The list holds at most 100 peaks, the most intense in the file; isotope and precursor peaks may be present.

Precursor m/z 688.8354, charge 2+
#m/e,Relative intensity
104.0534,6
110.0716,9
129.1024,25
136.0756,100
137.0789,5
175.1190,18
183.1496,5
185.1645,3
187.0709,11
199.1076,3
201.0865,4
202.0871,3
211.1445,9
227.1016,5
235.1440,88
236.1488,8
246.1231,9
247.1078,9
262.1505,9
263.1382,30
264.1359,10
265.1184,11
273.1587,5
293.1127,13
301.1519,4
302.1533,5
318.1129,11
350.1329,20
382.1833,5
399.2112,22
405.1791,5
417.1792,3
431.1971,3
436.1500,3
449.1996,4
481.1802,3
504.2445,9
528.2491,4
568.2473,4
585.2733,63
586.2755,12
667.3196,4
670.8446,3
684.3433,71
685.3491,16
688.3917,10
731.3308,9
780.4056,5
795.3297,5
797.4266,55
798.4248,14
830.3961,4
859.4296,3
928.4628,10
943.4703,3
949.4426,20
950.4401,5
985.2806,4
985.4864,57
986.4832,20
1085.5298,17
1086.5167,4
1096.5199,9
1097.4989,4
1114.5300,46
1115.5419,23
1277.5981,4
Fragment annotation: 175.1190 -> y1 +R, 262.1505 -> y2 +S, 399.2112 -> y3 +H, 528.2491 -> y4 +E, 585.2733 -> y5 +G, 684.3433 -> y6 +V, 797.4266 -> y7 +I, 928.4628 -> y8 +M, 985.4864 -> y9 +G, 1114.5300 -> y10 +E, 1277.5981 -> y11 +Y, 263.1382 -> b2 +VY, 449.1996 -> b4 +EG, 382.1833 -> y3-NH3, 568.2473 -> y5-NH3, 667.3196 -> y6-NH3, 780.4056 -> y7-NH3, 1096.5199 -> y10-H2O, 431.1971 -> b4-H2O, 1097.4989 -> b10-H2O, 235.1440 -> a2, 187.0709 -> internal EG, 265.1184 -> internal YE-CO, 293.1127 -> internal YE, 302.1533 -> internal GMI, 318.1129 -> internal EGM, 350.1329 -> internal YEG, 104.0534 -> Imm-M, 110.0716 -> Imm-H, 136.0756 -> Imm-Y, 137.0789 -> Imm-Y isotope, 236.1488 -> a2 isotope, 586.2755 -> y5 isotope, 685.3491 -> y6 isotope, 798.4248 -> y7 isotope, 986.4832 -> y9 isotope, 1115.5419 -> y10 isotope
Rank 1: VYEGMIVGEHSR [0.99]
Mods: none
Formula: C59H93N17O19S
Explained intensity: 80%
Bonds covered: 11 of 11
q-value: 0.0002
Neutral mass: 1375.656 Da
Order not shown by the fragments: none

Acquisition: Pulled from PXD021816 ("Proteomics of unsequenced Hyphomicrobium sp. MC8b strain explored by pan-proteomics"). This one is from Hyphomicrobium sp. MC8b. Experimental condition: strain: MC8b; material: cells; medium: mineral minimal medium; time: exponential phase; genome: PRJEB40967. Proteins were digested with trypsin. The instrument used was Q Exactive HF.